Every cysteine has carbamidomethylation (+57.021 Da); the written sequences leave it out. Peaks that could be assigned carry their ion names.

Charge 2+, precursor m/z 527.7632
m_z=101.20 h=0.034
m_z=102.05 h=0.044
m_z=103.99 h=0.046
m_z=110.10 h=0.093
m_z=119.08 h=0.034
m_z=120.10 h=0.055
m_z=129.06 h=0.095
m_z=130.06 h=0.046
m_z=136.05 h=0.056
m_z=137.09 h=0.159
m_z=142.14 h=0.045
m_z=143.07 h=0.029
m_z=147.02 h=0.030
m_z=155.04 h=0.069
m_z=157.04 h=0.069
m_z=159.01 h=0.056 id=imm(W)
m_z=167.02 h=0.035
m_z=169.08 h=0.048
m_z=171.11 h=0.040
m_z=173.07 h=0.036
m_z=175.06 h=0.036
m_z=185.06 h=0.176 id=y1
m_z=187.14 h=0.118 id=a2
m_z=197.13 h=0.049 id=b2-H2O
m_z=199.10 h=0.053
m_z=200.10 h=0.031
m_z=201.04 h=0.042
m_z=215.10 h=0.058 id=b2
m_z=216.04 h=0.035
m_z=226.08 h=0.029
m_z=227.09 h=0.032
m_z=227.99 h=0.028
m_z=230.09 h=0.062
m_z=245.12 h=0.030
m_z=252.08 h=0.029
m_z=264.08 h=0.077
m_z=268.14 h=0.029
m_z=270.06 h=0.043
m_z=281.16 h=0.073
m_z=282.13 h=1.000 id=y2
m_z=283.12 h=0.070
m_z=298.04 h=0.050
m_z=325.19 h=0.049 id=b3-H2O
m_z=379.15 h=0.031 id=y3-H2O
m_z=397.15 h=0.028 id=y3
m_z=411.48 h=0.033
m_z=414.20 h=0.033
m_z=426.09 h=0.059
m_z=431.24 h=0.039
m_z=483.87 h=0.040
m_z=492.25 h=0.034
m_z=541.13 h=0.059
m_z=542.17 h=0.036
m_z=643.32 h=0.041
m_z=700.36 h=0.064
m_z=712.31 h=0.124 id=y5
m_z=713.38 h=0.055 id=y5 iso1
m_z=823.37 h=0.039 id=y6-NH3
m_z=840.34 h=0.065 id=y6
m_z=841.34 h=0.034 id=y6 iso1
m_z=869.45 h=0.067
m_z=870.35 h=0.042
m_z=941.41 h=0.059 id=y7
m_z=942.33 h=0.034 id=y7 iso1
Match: ITQWEDPR[Label:13C(6)15N(4)] (99%)
Formula: C40[13C]6H69N9[15N]4O15
Mass error: -0.0 ppm
Matched intensity: 46%
Bond coverage: 6 of 7
Precursor neutral mass: 1053.512 Da
Order not shown by the fragments: W4-E5

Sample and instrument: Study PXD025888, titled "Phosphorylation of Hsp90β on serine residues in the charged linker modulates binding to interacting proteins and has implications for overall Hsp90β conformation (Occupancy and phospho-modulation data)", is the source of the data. The sample derives from Homo sapiens. The instrument was Orbitrap Fusion. Expect fragment mass errors of up to 0.5 m/z.